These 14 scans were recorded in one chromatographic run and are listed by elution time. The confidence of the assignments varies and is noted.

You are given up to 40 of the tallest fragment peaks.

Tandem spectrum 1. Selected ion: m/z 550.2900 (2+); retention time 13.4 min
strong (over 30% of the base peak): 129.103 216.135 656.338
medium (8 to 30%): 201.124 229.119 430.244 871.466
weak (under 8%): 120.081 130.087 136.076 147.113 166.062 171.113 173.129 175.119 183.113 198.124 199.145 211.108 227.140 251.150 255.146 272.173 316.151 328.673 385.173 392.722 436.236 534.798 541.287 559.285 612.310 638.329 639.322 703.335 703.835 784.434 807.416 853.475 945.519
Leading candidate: [+27.9949]-SISKPEGTPR - 85%
Precursor mass error: -1.4 ppm
What each peak is:
y1 +R	175.119
y2 +P	272.173
y4 +GT	430.244
y5 +E	559.285
y6 +P	656.338
y6^2	328.673
y7 +K	784.434
y7^2	392.722
y8 +S	871.466
y8^2	436.236
b2 +[+27.9949]-SI	229.119
b3 +S	316.151
y2-17	255.146
y6-18	638.329
b2-18	211.108
a2	201.124
internal SK-18	198.124
internal SK	216.135
internal PEGT	385.173

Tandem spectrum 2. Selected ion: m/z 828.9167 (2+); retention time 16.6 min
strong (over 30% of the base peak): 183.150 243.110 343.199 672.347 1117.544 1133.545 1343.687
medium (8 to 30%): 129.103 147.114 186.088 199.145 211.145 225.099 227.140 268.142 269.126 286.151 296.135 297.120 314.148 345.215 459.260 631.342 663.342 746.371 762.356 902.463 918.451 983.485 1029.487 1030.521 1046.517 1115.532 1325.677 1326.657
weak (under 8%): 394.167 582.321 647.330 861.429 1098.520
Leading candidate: no reliable match

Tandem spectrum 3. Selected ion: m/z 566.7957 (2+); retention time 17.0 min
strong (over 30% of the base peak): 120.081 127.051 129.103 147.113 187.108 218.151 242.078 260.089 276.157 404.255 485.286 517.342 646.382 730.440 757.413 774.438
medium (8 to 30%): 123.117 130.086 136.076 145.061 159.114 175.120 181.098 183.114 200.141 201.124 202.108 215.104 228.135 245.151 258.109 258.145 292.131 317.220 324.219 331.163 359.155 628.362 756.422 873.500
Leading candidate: QTEQELKEK - 99%
Precursor mass error: -0.3 ppm; Protein match: Structural maintenance of chromosomes protein 4 (SMC4, Q9NTJ3); Location: 550-558
What each peak is:
y1 +K	147.113
y2 +E	276.157
y3 +K	404.255
y4 +L	517.342
y5 +E	646.382
y6 +Q	774.438
b3 +QTE	359.155
y1-18	129.103
y1-17	130.086
y2-18	258.145
y5-18	628.362
y6-18	756.422
y6-17	757.413
a3	331.163

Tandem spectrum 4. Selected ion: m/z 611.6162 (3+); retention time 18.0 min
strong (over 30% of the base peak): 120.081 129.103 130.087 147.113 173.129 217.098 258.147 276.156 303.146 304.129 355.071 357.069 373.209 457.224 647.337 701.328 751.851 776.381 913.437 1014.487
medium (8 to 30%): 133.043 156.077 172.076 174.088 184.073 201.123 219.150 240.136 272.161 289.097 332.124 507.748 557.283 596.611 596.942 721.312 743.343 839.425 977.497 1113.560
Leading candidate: NS[-18.0106]FTC[+57.0215]QVTHEGNTVEK - 85%
Precursor mass error: +5.9 ppm
What each peak is:
y1 +K	147.113
y2 +E	276.156
y6	647.337
y7 +E	776.381
y8 +H	913.437
y8^2	457.224
y9 +T	1014.487
y9^2	507.748
y10 +V	1113.560
y10^2	557.283
y12^2 +C[+57.0215]Q	701.328
y13^2 +T	751.851
b2 +NS[-18.0106]	184.073
y1-18	129.103
y1-17	130.087
y2-18	258.147
y13-17^2	743.343
a2	156.077
a3	303.146
internal VT-28	173.129
internal VT	201.123
internal S[-18.0106]F	217.098
internal C[+57.0215]Q	289.097
imm F	120.081
imm C(cam)	133.043

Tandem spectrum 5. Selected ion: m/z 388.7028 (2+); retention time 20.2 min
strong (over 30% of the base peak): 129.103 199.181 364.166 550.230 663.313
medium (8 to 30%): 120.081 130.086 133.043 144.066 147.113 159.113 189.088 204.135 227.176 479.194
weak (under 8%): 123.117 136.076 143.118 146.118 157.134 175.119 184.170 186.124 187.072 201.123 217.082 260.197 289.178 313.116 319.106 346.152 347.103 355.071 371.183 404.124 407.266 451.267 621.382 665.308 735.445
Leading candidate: IIADC[+57.0215]GK - 99%
Precursor mass error: +1.6 ppm; Protein match: Peptidyl-prolyl cis-trans isomerase B (PPIB, P23284); Location: 198-204
What each peak is:
y1 +K	147.113
y2 +G	204.135
y3 +C[+57.0215]	364.166
y4 +D	479.194
y5 +A	550.230
y6 +I	663.313
b2 +II	227.176
y1-18	129.103
y1-17	130.086
y2-18	186.124
y3-18	346.152
a2	199.181
internal AD	187.072
internal ADC[+57.0215]	347.103
internal ADC[+57.0215]G	404.124
imm C(cam)	133.043

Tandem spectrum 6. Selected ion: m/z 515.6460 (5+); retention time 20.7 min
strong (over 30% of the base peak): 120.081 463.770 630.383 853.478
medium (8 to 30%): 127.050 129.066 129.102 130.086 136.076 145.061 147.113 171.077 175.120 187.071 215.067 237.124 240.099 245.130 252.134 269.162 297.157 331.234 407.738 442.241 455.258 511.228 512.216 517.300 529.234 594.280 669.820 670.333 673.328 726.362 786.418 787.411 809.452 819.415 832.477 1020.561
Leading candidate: QQGNTFTC[+57.0215]SVLHEGLHNHHTEK - 60%
What each peak is:
y1 +K	147.113
y11^2	669.820
y12^2 +L	726.362
y14^2 +SV	819.415
b5	529.234
y1-18	129.102
y1-17	130.086
b2-17	240.099
b5-18	511.228
b5-17	512.216
imm F	120.081

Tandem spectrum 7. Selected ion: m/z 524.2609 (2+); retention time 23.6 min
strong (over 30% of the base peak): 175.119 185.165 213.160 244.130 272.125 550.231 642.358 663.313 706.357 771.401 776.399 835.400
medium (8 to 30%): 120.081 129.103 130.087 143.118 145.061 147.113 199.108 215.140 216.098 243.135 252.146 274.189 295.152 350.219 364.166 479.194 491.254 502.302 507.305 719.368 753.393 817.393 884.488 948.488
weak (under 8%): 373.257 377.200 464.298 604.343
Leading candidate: [+57.0215]-DVIIADC[+57.0215]GK - 45%; alternatively D[+57.0215]VIIADC[+57.0215]GK - 25%
The peaks do not settle the modification site.
What each peak is, taking the likeliest candidate:
y1 +K	147.113
y3 +C[+57.0215]G	364.166
y4 +D	479.194
y5 +A	550.231
y6 +I	663.313
y7 +I	776.399
b2 +[+57.0215]-DV	272.125
y1-18	129.103
y1-17	130.087
a1	145.061
a2	244.130

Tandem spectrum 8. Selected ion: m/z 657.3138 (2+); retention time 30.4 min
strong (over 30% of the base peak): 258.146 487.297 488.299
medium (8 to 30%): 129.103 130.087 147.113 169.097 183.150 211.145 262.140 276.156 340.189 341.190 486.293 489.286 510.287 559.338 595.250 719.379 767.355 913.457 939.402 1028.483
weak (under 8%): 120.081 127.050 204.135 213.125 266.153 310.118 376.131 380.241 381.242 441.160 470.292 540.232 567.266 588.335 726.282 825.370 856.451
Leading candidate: [+57.0215]-DIDGHMVNLDK - 65%; alternatively D[+57.0215]IDGHMVNLDK - 10%
The peaks do not settle the modification site.
What each peak is, taking the likeliest candidate:
y1 +K	147.113
y2 +D	262.140
y5 +VNL	588.335
y6 +M	719.379
y7 +H	856.451
y8 +G	913.457
y9 +D	1028.483
b5	595.250
b6 +M	726.282
b7 +V	825.370
b8 +N	939.402
y1-18	129.103
y1-17	130.087
a2	258.146

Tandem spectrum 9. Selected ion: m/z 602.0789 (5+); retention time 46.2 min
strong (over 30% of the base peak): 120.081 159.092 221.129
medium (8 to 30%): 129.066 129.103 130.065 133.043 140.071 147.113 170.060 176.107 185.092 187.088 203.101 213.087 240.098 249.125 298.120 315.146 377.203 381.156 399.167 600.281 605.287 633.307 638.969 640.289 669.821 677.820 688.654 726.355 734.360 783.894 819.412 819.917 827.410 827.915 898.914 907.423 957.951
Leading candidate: ETWQQGNTFTC[+57.0215]SVLHEGLH[+15.9949]NHHTEK - 10%; alternatively ETWQQGNTFTC[+57.0215]SVLH[+15.9949]EGLHNHHTEK - 10%; alternatively ETWQQGNTFTC[+57.0215]SVLHEGLHNH[+15.9949]HTEK - 10%; alternatively ETWQQGNTFTC[+57.0215]SVLHEGLHNHH[+15.9949]TEK - 10%
The peaks do not settle the modification site.
What each peak is, taking the likeliest candidate:
y1 +K	147.113
y3 +TE	377.203
y11^2	677.820
y12^2 +L	734.360
y13^2 +V	783.894
y14^2 +S	827.410
y15^2 +C[+57.0215]	907.423
y15^3	605.287
y16^2 +T	957.951
y16^3	638.969
y1-18	129.103
y4-17^2	249.125
y5-18	633.307
y10-18^2	600.281
y15-17^2	898.914
b2-18	213.087
b3-18	399.167
a2	203.101
internal WQ	315.146
imm F	120.081
imm C(cam)	133.043
imm W	159.092
y14^2 iso1	827.915

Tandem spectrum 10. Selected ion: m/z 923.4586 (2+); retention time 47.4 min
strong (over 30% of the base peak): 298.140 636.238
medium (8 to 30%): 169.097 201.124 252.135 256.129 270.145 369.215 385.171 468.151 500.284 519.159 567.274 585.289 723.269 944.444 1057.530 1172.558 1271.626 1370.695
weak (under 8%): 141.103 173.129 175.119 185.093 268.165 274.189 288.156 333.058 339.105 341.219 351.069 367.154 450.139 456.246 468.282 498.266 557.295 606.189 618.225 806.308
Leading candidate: unassigned

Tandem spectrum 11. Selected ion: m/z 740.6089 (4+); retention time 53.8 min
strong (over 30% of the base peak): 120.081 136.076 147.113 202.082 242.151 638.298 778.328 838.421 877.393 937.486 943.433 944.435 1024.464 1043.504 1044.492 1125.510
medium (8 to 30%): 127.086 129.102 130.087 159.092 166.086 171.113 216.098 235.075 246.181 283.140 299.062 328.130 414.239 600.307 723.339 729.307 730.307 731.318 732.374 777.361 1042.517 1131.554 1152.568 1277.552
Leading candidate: GPQVYTMAPPKEEM[+15.9949]TQSQVSITC[+57.0215]MVK picked at isotope +3 - 70%; alternatively GPQVYTM[+15.9949]APPKEEMTQSQVSITC[+57.0215]MVK picked at isotope +3 - 10%; alternatively GPQVYTMAP[+15.9949]PKEEMTQSQVSITC[+57.0215]MVK picked at isotope +3 - 5%; alternatively GPQVYTMAPP[+15.9949]KEEMTQSQVSITC[+57.0215]MVK picked at isotope +3 - 5%
The peaks do not settle the modification site.
What each peak is, taking the likeliest candidate:
y1 +K	147.113
y2 +V	246.181
y5 +TC[+57.0215]M	638.298
y7 +SI	838.421
y8 +V	937.486
y10 +SQ	1152.568
b3 +GPQ	283.140
b7	777.361
y1-18	129.102
y1-17	130.087
a2	127.086
imm Y	136.076

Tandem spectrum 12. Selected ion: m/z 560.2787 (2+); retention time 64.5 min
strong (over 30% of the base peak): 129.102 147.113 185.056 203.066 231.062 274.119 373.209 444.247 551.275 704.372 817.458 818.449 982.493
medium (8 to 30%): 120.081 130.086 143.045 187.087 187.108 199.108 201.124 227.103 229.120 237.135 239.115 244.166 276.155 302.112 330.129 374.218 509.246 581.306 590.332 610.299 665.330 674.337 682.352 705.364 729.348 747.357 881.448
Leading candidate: HTAQTHAPEK - 90%
Precursor mass error: -3.6 ppm
What each peak is:
y1 +K	147.113
y2 +E	276.155
y3 +P	373.209
y4 +A	444.247
y5 +H	581.306
y6 +T	682.352
y8 +AQ	881.448
y9 +T	982.493
b2 +HT	239.115
b7	747.357
y1-18	129.102
y1-17	130.086
y6-17	665.330
b7-18	729.348
p-18^2	551.275
internal PE-28	199.108
internal PE	227.103

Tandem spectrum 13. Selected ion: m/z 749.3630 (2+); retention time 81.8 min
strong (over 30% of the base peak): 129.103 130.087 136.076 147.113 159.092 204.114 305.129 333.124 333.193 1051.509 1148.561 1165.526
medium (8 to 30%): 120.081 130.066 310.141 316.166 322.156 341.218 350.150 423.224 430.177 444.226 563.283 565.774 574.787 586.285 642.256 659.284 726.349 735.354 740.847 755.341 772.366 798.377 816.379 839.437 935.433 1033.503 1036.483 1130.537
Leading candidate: unassigned

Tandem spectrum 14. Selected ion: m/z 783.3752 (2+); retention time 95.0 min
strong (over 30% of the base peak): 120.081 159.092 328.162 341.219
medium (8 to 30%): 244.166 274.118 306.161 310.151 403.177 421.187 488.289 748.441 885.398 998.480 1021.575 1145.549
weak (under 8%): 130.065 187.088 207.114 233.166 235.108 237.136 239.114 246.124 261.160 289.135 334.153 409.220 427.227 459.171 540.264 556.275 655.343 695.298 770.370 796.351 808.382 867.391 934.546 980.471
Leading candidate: FSWFIDDVEVHTA - 90%
Precursor mass error: +10.2 ppm
What each peak is:
y3 +HTA	328.162
y4 +V	427.227
y5 +E	556.275
y6 +V	655.343
y7 +D	770.370
y8 +D	885.398
y9 +I	998.480
y10 +F	1145.549
b2 +FS	235.108
b3 +W	421.187
y3-18	310.151
y4-18	409.220
y8-18	867.391
y9-18	980.471
b3-18	403.177
a2	207.114
internal FI-28	233.166
internal VH	237.136
internal HT	239.114
internal SW-28	246.124
internal FI	261.160
internal SW	274.118
internal WF-28	306.161
internal WF	334.153
internal DDVE	459.171
imm F	120.081
imm W	159.092

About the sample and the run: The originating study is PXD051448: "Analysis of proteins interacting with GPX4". Species sampled: Homo sapiens. The study identifies proteins that interact with GPX4. A375 and 293T cells were infected with lentivirus encoding Flag-GPX4 or empty vector, and Flag-tagged complexes were enriched with anti-Flag magnetic beads and analysed by LC-MS/MS, with the empty vector as pull-down control in each cell line. Conditions of this sample: strain: A375; material: cell lysate; genotype: overexpression of Flag-GPX4; extract: anti-Flag immunoprecipitation. Protein digestion was performed with trypsin. Which instrument and fragmentation? LTQ Orbitrap and HCD.